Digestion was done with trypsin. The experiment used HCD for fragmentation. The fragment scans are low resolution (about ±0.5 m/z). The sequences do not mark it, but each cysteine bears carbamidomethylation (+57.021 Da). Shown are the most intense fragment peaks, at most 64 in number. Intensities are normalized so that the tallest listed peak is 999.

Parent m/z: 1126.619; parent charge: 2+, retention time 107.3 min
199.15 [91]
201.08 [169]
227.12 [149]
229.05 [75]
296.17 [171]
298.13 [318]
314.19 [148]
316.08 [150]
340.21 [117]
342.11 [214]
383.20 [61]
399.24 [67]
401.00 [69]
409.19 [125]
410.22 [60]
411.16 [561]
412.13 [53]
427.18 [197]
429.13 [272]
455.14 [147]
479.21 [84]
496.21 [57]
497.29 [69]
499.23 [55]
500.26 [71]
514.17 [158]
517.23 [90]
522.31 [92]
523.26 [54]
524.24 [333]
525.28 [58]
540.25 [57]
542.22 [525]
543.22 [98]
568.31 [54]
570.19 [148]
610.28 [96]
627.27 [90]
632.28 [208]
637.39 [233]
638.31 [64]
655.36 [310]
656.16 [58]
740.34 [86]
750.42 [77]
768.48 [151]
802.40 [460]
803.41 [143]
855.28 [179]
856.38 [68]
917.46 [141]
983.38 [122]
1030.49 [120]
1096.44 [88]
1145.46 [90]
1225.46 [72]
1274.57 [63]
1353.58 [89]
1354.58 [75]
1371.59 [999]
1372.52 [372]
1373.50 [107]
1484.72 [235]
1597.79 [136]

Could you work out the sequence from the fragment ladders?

The precursor ion (m/z 1126.619, charge 2+) has a neutral mass of 2251.223 Da.

y series | from C-terminus | start H2O + H+ (19.018):
y? 517.23: +498.21 = a gap, not read here
y? 632.28: +115.05 = D
y? 802.40: +170.12 = possibly A + V, or G + L/I (order not shown)
y? 917.46: +115.06 = D
y? 1030.49: +113.03 = L/I
y? 1145.46: +114.97 = D
y? 1274.57: +129.11 = E
y? 1371.59: +97.02 = P
y? 1484.72: +113.13 = L/I
y? 1597.79: +113.07 = L/I
Between the last y ion and the whole peptide (MH+): 654.44 = a gap, not read here

Reading from the N-terminal end, the b series starts at a proton (1.007):
b2 229.05: +228.04 = possibly D + L/I, or E + V, or M + P, or N + N (order not shown)
b3 316.08: +87.03 = S
b4 429.13: +113.05 = L/I
b5 542.22: +113.09 = L/I
b6 655.36: +113.14 = L/I
b7 768.48: +113.12 = L/I

That gives {228.04}SLLLLLPEDLD{170.12}D{498.21}; these steps do not settle the rest. Any L could be I.

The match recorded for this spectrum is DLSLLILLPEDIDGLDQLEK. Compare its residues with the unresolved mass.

228.04 Da is DL, whose residues add up to 228.111.
170.12 Da is GL, whose residues add up to 170.106.
498.21 Da is QLEK, whose residues add up to 498.280.
Its calculated mass is 2251.220 Da, and the precursor gives 2251.223.

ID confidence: almost certain
Matched peaks: 517.23 y4, 632.28 y5, 802.40 y7, 917.46 y8, 1030.49 y9, 1145.46 y10, 1274.57 y11, 1371.59 y12, 1484.72 y13, 1597.79 y14, 229.05 b2, 316.08 b3, 429.13 b4, 542.22 b5, 655.36 b6, 768.48 b7, 499.23 y4-18, 500.26 y4-17, 1353.58 y12-18, 298.13 b3-18, 411.16 b4-18, 524.24 b5-18, 637.39 b6-18, 750.42 b7-18, 201.08 a2, 627.27 a6, 543.22 b5 M+1, 638.31 b6-18 M+1, 803.41 y7 M+1, 1372.52 y12 M+1